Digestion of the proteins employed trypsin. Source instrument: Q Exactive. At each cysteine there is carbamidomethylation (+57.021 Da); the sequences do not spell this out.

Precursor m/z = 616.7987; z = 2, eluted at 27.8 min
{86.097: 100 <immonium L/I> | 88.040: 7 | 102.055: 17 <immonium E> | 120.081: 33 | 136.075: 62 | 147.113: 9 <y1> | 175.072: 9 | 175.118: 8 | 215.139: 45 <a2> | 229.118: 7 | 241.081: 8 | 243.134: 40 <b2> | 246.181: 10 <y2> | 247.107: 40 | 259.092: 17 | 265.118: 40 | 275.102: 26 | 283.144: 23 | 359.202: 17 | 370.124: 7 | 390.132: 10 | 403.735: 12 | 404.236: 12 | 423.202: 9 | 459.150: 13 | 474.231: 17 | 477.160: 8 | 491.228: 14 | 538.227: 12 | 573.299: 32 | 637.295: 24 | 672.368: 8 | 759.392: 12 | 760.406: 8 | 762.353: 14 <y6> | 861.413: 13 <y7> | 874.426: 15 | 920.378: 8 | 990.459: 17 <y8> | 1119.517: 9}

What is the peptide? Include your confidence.
IEEVEEEEVK
Assignment confidence: 0.99